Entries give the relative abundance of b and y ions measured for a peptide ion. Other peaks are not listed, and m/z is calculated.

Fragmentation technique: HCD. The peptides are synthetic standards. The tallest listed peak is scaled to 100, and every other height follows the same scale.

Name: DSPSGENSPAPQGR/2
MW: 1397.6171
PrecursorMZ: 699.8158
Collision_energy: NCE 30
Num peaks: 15
203.066 3 b2
232.140 5 y2
387.151 3 b4
457.252 33 y4
528.289 4 y5
573.215 5 b6
598.786 100 y12(2+)
625.342 37 y6
642.302 6 y13(2+)
712.374 14 y7
826.417 14 y8
955.459 5 y9
1012.481 12 y10
1099.513 9 y11
1196.565 4 y12

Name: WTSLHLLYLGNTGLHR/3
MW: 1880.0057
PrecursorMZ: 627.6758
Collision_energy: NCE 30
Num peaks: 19
175.119 27 y1
292.169 9 y5(2+)
313.158 7 b5(2+)
377.701 7 y7(2+)
434.243 7 y8(2+)
482.283 29 y4
583.331 11 y5
697.374 43 y6
697.389 43 y12(2+)
738.393 10 b6
754.395 100 y7
797.447 11 y14(2+)
847.970 20 y15(2+)
851.477 13 b7
867.480 34 y8
1014.541 27 b8
1030.543 29 y9
1143.627 22 y10
1256.711 10 y11

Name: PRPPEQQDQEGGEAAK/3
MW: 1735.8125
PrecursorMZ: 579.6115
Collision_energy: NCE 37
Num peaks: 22
147.113 17 y1
218.150 17 y2
254.161 100 b2
289.158 7 b5(2+)
289.187 18 y3
351.214 8 b3
353.188 19 b6(2+)
417.217 3 b7(2+)
418.230 5 y4
474.730 5 b8(2+)
475.251 12 y5
532.273 42 y6
538.760 4 b9(2+)
577.309 36 b5
661.315 18 y7
693.810 3 y13(2+)
705.368 24 b6
742.337 11 y14(2+)
789.374 10 y8
833.426 6 b7
904.401 17 y9
948.453 12 b8

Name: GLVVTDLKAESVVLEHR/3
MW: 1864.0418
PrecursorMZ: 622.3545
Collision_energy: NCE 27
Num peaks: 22
171.113 26 b2
175.119 11 y1
270.181 38 b3
312.178 7 y2
327.190 9 y5(2+)
369.250 3 b4
441.220 13 y3
520.280 4 y9(2+)
554.305 26 y4
584.328 9 y10(2+)
585.324 3 b6
640.870 17 y11(2+)
653.373 21 y5
698.383 17 y12(2+)
748.907 100 y13(2+)
798.441 92 y14(2+)
839.473 11 y7
847.975 43 y15(2+)
968.516 7 y8
1039.553 13 y9
1113.615 7 b11
1167.648 3 y10

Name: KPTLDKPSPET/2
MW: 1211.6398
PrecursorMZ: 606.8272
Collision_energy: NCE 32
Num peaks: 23
120.066 5 y1
226.155 51 b2
249.108 3 y2
327.203 3 b3
346.161 60 y3
390.734 3 b7(2+)
433.193 6 y4
434.250 2 b8(2+)
440.287 5 b4
482.777 5 b9(2+)
530.246 31 y5
542.780 72 y10(2+)
547.298 38 b10(2+)
555.314 37 b5
658.341 19 y6
683.409 15 b6
773.368 27 y7
780.461 3 b7
867.493 27 b8
886.452 29 y8
987.499 65 y9
1084.552 100 y10
1093.589 2 b10

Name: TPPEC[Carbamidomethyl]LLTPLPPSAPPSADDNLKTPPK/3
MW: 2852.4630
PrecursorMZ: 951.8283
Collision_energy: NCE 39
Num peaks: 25
147.113 8 y1
171.113 19 y3(2+)
199.108 14 b2
244.166 44 y2
296.160 3 b3
341.218 100 y3
342.226 16 y6(2+)
425.203 3 b4
442.266 12 y4
549.793 2 y10(2+)
570.361 3 y5
585.234 5 b5
641.836 6 y12(2+)
690.362 16 y13(2+)
698.318 15 b6
797.488 5 y7
811.402 25 b7
866.449 7 y17(2+)
912.450 14 b8
1009.502 3 b9
1122.586 8 b10
1185.611 2 y11
1282.664 8 y12
1379.717 10 y13
1537.786 2 y15

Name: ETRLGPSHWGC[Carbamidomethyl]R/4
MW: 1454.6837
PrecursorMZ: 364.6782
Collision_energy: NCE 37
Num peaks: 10
175.119 65 y1
335.150 7 y2
358.158 23 y5(2+)
387.199 11 b3
392.171 65 y3
401.674 6 y6(2+)
557.304 6 b5
578.250 100 y4
715.309 12 y5
802.341 22 y6

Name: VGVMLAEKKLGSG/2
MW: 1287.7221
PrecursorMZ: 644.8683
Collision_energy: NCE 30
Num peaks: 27
157.097 14 b2
163.071 8 y2
220.093 6 y3
256.166 88 b3
333.177 7 y4
387.206 28 b4
395.227 8 y8(2+)
451.769 22 y9(2+)
461.272 27 y5
478.784 4 b9(2+)
500.290 14 b5
517.289 84 y10(2+)
535.326 16 b10(2+)
563.836 13 b11(2+)
566.823 42 y11(2+)
589.367 34 y6
595.334 69 y12(2+)
607.352 6 b12(2+)
718.409 38 y7
789.446 100 y8
828.465 5 b8
902.531 55 y9
956.560 7 b9
1033.571 33 y10
1069.644 4 b10
1132.639 2 y11
1189.661 4 y12

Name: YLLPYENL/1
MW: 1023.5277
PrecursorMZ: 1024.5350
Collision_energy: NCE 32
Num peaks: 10
132.102 4 y1
246.145 12 y2
277.155 39 b2
375.187 12 y3
390.239 4 b3
487.292 4 b4
538.251 7 y4
635.304 100 y5
748.388 18 y6
779.397 2 b6

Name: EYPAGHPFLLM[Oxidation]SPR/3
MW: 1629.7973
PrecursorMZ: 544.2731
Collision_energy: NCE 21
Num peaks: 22
175.119 1 y1
180.106 1 y3(2+)
253.623 1 y4(2+)
272.172 1 y2
293.113 11 b2
310.165 3 y5(2+)
359.204 2 y3
366.707 1 y6(2+)
390.166 1 b3
488.768 6 y8(2+)
506.239 6 y4
506.748 1 b9(2+)
557.297 1 y9(2+)
585.808 8 y10(2+)
619.323 4 y5
621.327 14 y11(2+)
655.283 1 b6
669.853 100 y12(2+)
732.407 1 y6
751.385 1 y13(2+)
879.476 1 y7
976.528 3 y8

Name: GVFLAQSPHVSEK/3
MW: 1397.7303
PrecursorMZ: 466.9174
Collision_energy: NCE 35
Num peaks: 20
147.113 49 y1
157.097 59 b2
276.155 8 y2
300.161 15 y5(2+)
304.166 38 b3
348.687 16 y6(2+)
363.187 53 y3
392.203 21 y7(2+)
456.233 15 y8(2+)
462.256 34 y4
491.751 59 y9(2+)
548.293 22 y10(2+)
562.298 4 b11(2+)
599.315 37 y5
696.367 100 y6
703.377 4 b7
783.400 97 y7
911.458 19 y8
982.495 57 y9
1095.579 3 y10

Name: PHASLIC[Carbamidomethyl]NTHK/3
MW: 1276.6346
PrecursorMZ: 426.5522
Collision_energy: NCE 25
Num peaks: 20
147.113 13 y1
235.119 34 b2
250.135 3 y4(2+)
284.172 4 y2
330.150 21 y5(2+)
385.219 3 y3
386.692 15 y6(2+)
390.197 4 b7(2+)
393.188 14 b4
443.234 9 y7(2+)
486.750 13 y8(2+)
499.262 28 y4
506.272 88 b5
522.269 53 y9(2+)
566.272 4 b10(2+)
590.798 60 y10(2+)
619.356 24 b6
659.293 100 y5
772.377 12 y6
972.493 4 y8

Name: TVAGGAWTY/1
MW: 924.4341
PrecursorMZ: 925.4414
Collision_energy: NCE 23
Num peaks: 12
201.123 3 b2
272.160 3 b3
283.129 8 y2
329.182 1 b4
386.203 8 b5
457.241 66 b6
469.208 42 y3
643.320 100 b7
654.288 34 y6
725.325 83 y7
744.367 94 b8
824.394 1 y8